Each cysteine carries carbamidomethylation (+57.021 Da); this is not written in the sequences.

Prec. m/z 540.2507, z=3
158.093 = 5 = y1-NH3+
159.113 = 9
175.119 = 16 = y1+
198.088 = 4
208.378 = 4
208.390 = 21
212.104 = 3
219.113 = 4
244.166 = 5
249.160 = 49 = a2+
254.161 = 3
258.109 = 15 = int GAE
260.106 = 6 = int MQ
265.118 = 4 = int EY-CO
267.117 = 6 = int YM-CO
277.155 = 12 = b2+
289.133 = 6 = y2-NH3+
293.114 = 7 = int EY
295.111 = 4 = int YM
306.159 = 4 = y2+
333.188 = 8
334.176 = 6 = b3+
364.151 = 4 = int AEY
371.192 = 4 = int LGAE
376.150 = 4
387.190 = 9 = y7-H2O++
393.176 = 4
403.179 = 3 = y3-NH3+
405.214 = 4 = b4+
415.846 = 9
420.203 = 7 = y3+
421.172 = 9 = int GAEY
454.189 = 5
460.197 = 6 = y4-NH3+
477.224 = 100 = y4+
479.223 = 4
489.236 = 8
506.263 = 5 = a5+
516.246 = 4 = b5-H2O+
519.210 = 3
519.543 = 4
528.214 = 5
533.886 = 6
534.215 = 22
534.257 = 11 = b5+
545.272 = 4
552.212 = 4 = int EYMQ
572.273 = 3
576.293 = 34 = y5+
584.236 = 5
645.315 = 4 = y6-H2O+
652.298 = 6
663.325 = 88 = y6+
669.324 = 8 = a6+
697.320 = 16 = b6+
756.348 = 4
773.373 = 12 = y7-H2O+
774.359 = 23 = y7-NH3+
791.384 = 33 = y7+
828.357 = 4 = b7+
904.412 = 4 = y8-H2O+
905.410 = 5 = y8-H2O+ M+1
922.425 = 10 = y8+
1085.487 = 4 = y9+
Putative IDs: {"YLGAEYMQSVGNMR": "99%"}
Formula: C69H107N19O22S2
Monoisotopic mass: 1617.7279 Da
Explained intensity: 78%
Cleavages seen: 12 of 13
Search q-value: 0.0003
Protein match: Serotransferrin (Tf, Q921I1)
Species: Mus musculus
Neutral mass: 1617.730 Da
Order not shown by the fragments: Y1-L2

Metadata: Organism: Mus musculus. The sample: material: cerebrospinal fluid. Protease: trypsin. How were the spectra acquired? On Q Exactive HF, using HCD.